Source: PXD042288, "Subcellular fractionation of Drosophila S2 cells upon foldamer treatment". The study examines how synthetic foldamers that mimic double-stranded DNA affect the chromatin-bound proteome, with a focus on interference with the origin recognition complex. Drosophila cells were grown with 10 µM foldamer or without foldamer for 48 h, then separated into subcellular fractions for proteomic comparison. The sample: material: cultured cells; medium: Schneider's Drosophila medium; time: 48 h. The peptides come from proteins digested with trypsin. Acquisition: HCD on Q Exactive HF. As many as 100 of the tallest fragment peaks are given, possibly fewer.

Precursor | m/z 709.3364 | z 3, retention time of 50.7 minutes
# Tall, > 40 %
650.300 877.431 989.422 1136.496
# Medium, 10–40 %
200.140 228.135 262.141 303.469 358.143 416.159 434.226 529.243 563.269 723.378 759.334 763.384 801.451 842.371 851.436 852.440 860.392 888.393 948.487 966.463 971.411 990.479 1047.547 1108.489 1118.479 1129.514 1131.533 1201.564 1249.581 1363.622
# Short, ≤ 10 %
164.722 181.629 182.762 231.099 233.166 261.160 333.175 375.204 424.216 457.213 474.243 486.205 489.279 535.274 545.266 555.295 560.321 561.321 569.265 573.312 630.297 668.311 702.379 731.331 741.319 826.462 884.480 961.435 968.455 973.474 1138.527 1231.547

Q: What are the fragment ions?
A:
- 231.10: internal TE
- 233.17: internal FI-CO
- 261.16: internal FI
- 262.14: y2+
- 333.18: y3+
- 375.20: internal FIN
- 416.16: b3+
- 434.23: y4+
- 529.24: b4+
- 563.27: y5+
- 630.30: b5+
- 650.30: y6+
- 741.32: b6-H2O+
- 759.33: b6+
- 763.38: y7+
- 842.37: b7-H2O+
- 877.43: y8+
- 961.44: a8+
- 971.41: b8-H2O+
- 989.42: b8+
- 1118.48: b9-H2O+
- 1136.50: b9+
- 1249.58: b10+
- 1363.62: b11+

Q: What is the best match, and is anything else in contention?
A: YDHLTETEFINISETADK
How sure: high
Probably mixed in: QVM[Oxidation]VVPVGPAYDQYAQSVR/3 at m/z 708.36, with b2+ 228.14, b4+ 474.24, y4+ 489.28, y5+ 560.32, b5+ 573.31, y6+ 723.38, y7+ 851.44, y8+ 966.46